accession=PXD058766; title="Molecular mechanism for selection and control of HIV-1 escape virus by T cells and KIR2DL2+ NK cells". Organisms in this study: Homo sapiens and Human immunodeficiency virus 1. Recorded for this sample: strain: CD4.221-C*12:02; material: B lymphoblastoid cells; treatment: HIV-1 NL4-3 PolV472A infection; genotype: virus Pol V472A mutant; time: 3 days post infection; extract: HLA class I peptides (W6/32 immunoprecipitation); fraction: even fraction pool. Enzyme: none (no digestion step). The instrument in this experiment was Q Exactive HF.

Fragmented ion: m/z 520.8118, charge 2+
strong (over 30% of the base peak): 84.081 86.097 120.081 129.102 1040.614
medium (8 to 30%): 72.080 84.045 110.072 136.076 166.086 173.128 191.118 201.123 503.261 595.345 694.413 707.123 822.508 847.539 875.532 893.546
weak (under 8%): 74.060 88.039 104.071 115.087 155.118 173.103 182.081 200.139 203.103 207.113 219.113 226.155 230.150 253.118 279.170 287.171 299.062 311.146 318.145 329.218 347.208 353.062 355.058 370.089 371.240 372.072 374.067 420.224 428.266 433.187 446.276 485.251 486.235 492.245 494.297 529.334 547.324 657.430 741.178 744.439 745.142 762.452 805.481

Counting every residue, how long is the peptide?
It has 9 residues.

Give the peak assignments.
166.09  y1 +F
279.17  y2 +L
494.30  y4 +KS
595.35  y5 +T
694.41  y6 +V
822.51  y7 +K
893.55  y8 +A
219.11  b2 +FA
347.21  b3 +K
446.28  b4 +V
547.32  b5 +T
762.45  b7 +KS
875.53  b8 +L
805.48  y7-NH3
428.27  b4-H2O
744.44  b7-H2O
191.12  a2
847.54  a8
1040.61  parent
329.22  internal-KVT
72.08  immonium V
74.06  immonium T
84.08  immonium K-NH3
86.10  immonium L/I
120.08  immonium F

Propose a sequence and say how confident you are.
FAKVTKSLF
Reliability: firm

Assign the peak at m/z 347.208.
m/z 347.208 is labelled b3, which refers to the first 3 residues (FAK), charge 1+.

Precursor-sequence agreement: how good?
We calculate m/z 520.8106, so the error is +2.3 ppm.

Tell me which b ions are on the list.
b2, b3, b4, b5, b7 and b8.